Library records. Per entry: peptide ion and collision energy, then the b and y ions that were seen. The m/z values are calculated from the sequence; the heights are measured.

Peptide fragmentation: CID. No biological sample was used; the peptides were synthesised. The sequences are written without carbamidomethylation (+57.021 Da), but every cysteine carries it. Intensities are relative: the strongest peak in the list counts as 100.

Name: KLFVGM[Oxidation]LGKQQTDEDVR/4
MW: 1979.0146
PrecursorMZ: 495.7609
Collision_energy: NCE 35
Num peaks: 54
175.119 7 y1
195.111 3 y3 2+
195.131 3 b3 2+
242.186 5 b2
259.632 7 y4 2+
273.176 3 b5 2+
274.187 28 y2
317.146 12 y5 2+
346.694 75 b6 2+
367.669 13 y6 2+
373.519 4 y9 3+
373.551 4 b10 3+
389.214 71 y3
389.255 71 b3
392.527 6 y10 3+
403.236 28 b7 2+
430.221 27 y11 3+
431.699 16 y7 2+
431.746 16 b8 2+
449.920 84 b12 3+
479.233 46 y12 3+
488.262 33 b13 3+
488.323 33 b4
495.728 1 y8 2+
495.794 1 b9 2+
518.257 53 y4
531.263 31 y14 3+
531.276 31 b14 3+
545.345 37 b5
559.775 18 y9 2+
559.823 18 b10 2+
569.619 10 b15 3+
580.286 18 y15 3+
588.286 68 y10 2+
623.852 53 b11 2+
633.284 64 y5
644.828 100 y11 2+
674.376 22 b12 2+
692.380 50 b6
718.346 5 y12 2+
731.890 9 b13 2+
734.332 12 y6
796.391 1 y14 2+
796.411 1 b14 2+
805.464 9 b7
853.925 1 b15 2+
862.390 4 y7
862.486 4 b8
903.459 1 b16 2+
926.467 1 y16 2+
990.449 1 y8
990.581 1 b9
1118.544 1 y9
1118.639 1 b10

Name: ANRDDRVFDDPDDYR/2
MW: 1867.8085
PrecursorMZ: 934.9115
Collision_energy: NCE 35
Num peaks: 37
338.182 33 y2
342.188 1 b3
414.210 1 b7 2+
448.175 1 y7 2+
453.209 16 y3
457.215 11 b4
521.709 1 y8 2+
545.257 1 b9 2+
568.236 1 y4
571.243 1 y9 2+
572.242 10 b5
602.771 2 b10 2+
649.294 1 y10 2+
651.297 1 b11 2+
665.289 100 y5
708.811 1 b12 2+
728.343 1 b6
764.321 2 y12 2+
766.324 1 b13 2+
780.316 51 y6
827.412 1 b7
842.372 1 y13 2+
847.856 4 b14 2+
895.343 2 y7
899.393 6 y14 2+
974.480 1 b8
1042.411 1 y8
1089.507 58 b9
1141.480 1 y9
1204.534 60 b10
1297.581 7 y10
1301.587 1 b11
1412.608 10 y11
1416.614 15 b12
1527.635 1 y12
1531.641 15 b13
1694.704 1 b14

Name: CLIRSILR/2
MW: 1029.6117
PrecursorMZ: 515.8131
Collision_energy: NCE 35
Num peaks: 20
175.119 42 y1
272.157 2 b4 2+
274.122 21 b2
288.203 9 y2
315.673 2 b5 2+
322.714 4 y5 2+
372.215 4 b6 2+
379.256 6 y6 2+
387.206 15 b3
401.287 9 y3
428.757 5 b7 2+
435.798 5 y7 2+
488.319 44 y4
543.307 13 b4
630.339 11 b5
644.420 6 y5
743.423 38 b6
757.504 3 y6
856.507 100 b7
870.588 1 y7

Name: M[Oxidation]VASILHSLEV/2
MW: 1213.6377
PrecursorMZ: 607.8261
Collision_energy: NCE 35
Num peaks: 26
247.111 7 b2
247.129 7 y2
318.148 5 b3
349.198 1 y6 2+
360.213 1 y3
384.707 1 b7 2+
405.180 1 b4
428.223 1 b8 2+
447.245 1 y4
449.256 1 y8 2+
484.765 5 b9 2+
484.774 5 y9 2+
518.264 2 b5
534.308 1 y10 2+
549.287 100 b10 2+
584.304 4 y5
631.348 2 b6
697.388 5 y6
768.407 2 b7
810.472 2 y7
855.439 1 b8
897.504 9 y8
968.523 29 b9
968.541 29 y9
1067.609 1 y10
1097.566 5 b10

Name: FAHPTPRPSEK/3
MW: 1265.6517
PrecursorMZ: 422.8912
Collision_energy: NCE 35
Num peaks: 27
147.113 4 y1
178.589 1 b3 2+
182.097 1 y3 2+
219.113 12 b2
227.116 1 b4 2+
230.624 1 y4 2+
276.155 1 y2
277.640 1 b5 2+
308.674 1 y5 2+
356.172 43 b3
357.201 12 y6 2+
404.217 3 b7 2+
407.725 2 y7 2+
453.224 1 b4
456.251 100 y8 2+
460.240 2 y4
496.259 2 b9 2+
524.780 67 y9 2+
554.272 1 b5
560.780 34 b10 2+
616.341 1 y5
651.325 1 b6
713.394 14 y6
807.426 1 b7
814.442 3 y7
911.495 5 y8
991.511 1 b9

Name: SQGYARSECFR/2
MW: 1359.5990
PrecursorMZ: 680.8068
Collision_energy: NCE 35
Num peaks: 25
216.098 10 b2
273.119 13 b3
322.187 5 y2
332.164 3 b6 2+
427.701 4 y6 2+
436.183 3 b4
440.201 1 b8 2+
463.219 5 y7 2+
482.218 63 y3
507.220 3 b5
520.217 1 b9 2+
544.751 5 y8 2+
573.261 18 y9 2+
611.261 20 y4
637.291 14 y10 2+
663.321 100 b6
698.293 51 y5
750.353 7 b7
854.394 1 y6
879.396 65 b8
925.431 1 y7
1039.426 14 b9
1088.494 1 y8
1145.516 2 y9
1186.495 28 b10

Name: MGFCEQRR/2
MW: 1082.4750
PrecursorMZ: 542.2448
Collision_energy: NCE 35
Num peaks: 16
175.119 41 y1
189.069 20 b2
331.220 5 y2
336.138 35 b3
374.680 9 y5 2+
448.214 31 y6 2+
459.279 100 y3
476.725 58 y7 2+
496.168 21 b4
588.321 16 y4
625.211 19 b5
748.352 19 y5
753.269 5 b6
895.420 2 y6
909.371 71 b7
952.442 7 y7

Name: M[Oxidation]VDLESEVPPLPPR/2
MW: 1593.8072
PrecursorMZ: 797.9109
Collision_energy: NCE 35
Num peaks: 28
247.111 1 b2
272.172 2 y2
362.138 2 b3
369.224 54 y3
388.245 1 y7 2+
475.222 2 b4
482.309 1 y4
496.282 1 y9 2+
579.361 3 y5
604.265 5 b5
617.346 1 y11 2+
676.414 100 y6
691.297 2 b6
724.393 1 y13 2+
775.482 10 y7
820.339 6 b7
904.525 2 y8
919.408 74 b8
991.557 8 y9
1016.461 2 b9
1113.513 1 b10
1120.600 4 y10
1226.597 75 b11
1233.684 1 y11
1323.650 3 b12
1348.711 3 y12
1420.703 1 b13
1447.779 1 y13

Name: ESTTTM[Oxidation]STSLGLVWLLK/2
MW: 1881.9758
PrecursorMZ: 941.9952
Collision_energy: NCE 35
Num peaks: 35
318.130 1 b3
373.281 16 y3
419.177 1 b4
471.313 1 y8 2+
520.225 2 b5
559.360 79 y4
565.353 1 y10 2+
658.429 41 y5
667.260 4 b6
682.386 8 y12 2+
732.910 10 y13 2+
754.292 2 b7
771.513 20 y6
783.434 9 y14 2+
828.534 100 y7
833.958 16 y15 2+
855.340 6 b8
877.474 4 y16 2+
941.618 1 y8
942.372 1 b9
1028.650 51 y9
1055.456 7 b10
1112.478 3 b11
1129.698 29 y10
1216.730 57 y11
1225.562 9 b12
1324.630 20 b13
1363.765 32 y12
1464.813 14 y13
1510.709 7 b14
1565.861 4 y14
1623.793 5 b15
1666.908 1 y15
1736.878 5 b16
1753.940 1 y16

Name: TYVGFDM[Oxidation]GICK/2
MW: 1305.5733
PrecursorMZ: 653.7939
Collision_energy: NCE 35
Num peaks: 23
265.118 30 b2
307.143 12 y2
364.187 18 b3
370.159 1 y6 2+
420.228 1 y3
421.208 3 b4
443.694 2 y7 2+
472.204 1 y8 2+
477.249 6 y4
521.738 100 y9 2+
568.277 6 b5
603.270 4 y10 2+
624.284 11 y5
683.304 5 b6
739.311 22 y6
830.339 3 b7
886.380 16 y7
887.360 5 b8
943.401 93 y8
1000.444 13 b9
1042.470 53 y9
1160.475 7 b10
1205.533 1 y10

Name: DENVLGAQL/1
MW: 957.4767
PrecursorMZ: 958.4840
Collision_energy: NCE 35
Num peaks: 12
331.198 1 y3
359.120 6 b3
388.219 3 y4
458.188 18 b4
501.303 32 y5
571.272 45 b5
600.372 6 y6
628.294 18 b6
699.331 85 b7
714.414 11 y7
827.389 100 b8
843.457 1 y8

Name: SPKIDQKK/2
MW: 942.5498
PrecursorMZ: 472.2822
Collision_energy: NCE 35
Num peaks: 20
147.113 10 y1
185.092 6 b2
213.639 1 b4 2+
271.153 1 b5 2+
275.208 5 y2
313.187 10 b3
316.192 1 y5 2+
335.182 1 b6 2+
380.240 100 y6 2+
399.229 7 b7 2+
403.266 36 y3
426.271 56 b4
428.766 24 y7 2+
518.293 20 y4
541.298 69 b5
631.377 37 y5
669.357 12 b6
759.472 15 y6
797.452 59 b7
856.525 1 y7

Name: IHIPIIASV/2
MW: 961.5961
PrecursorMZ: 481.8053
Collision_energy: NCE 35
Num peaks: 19
205.118 33 y2
231.147 1 b4 2+
251.150 3 b2
276.155 18 y3
344.231 1 b6 2+
364.234 9 b3
379.750 32 b7 2+
389.239 10 y4
423.266 100 b8 2+
425.263 1 y8 2+
461.287 1 b4
502.324 1 y5
574.371 18 b5
599.376 6 y6
687.455 51 b6
712.460 2 y7
758.492 64 b7
845.524 19 b8
849.519 1 y8

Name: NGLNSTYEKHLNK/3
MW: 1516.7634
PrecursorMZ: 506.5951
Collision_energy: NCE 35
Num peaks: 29
147.113 1 y1
172.072 4 b2
256.153 2 y4 2+
261.156 2 y2
285.156 13 b3
320.200 2 y5 2+
374.240 6 y3
399.199 3 b4
466.253 8 y7 2+
486.231 7 b5
504.243 1 b9 2+
511.299 2 y4
516.777 4 y8 2+
560.293 19 y9 2+
572.773 1 b10 2+
587.278 1 b6
617.315 100 y10 2+
629.315 2 b11 2+
639.394 2 y5
673.857 40 y11 2+
686.336 3 b12 2+
702.367 34 y12 2+
750.342 23 b7
768.436 2 y6
879.384 56 b8
931.500 1 y7
1007.479 1 b9
1032.547 1 y8
1144.538 1 b10